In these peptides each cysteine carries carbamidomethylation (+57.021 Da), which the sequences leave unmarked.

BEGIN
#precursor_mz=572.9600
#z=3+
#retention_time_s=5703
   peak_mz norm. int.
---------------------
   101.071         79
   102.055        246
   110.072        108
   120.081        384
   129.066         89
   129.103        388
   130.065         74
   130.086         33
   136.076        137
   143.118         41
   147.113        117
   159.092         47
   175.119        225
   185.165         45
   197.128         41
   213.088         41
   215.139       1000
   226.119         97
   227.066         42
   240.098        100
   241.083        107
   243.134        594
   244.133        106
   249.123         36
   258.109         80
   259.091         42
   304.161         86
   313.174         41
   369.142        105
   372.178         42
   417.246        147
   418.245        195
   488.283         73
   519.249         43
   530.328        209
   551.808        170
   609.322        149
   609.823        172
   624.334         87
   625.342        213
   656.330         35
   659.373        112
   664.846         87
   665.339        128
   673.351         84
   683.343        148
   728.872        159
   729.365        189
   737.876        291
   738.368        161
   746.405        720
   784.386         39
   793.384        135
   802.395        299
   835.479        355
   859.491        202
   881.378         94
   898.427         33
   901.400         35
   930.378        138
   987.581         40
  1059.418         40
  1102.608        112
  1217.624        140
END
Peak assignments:
175.119	y1
304.161	y2
417.246	y3
530.328	y4
659.373	y5
746.405	y6
859.491	y7
987.581	y8
1102.608	y9
551.808	y9^2+
609.322	y10^2+
673.351	y11^2+
737.876	y12^2+
802.395	y13^2+
243.134	b2
372.178	b3
728.872	y12-H2O^2+
793.384	y13-H2O^2+
215.139	a2
240.098	int EQ-H2O
241.083	int EE-H2O
258.109	int EQ
259.091	int EE
101.071	Q immonium
102.055	E immonium
609.823	y10^2+ iso1
Putative peptide: IEEQN[+0.9840]DKISELIER (0.99)
Explained intensity: 57%
Organism: Homo sapiens
Measured neutral mass: 1715.858 Da

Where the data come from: The sample derives from Homo sapiens. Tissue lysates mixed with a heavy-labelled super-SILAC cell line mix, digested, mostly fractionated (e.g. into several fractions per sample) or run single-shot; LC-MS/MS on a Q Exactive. Sample details: strain: MCF7; material: cell line. Peptides were produced with trypsin as the protease. Fragmentation: HCD.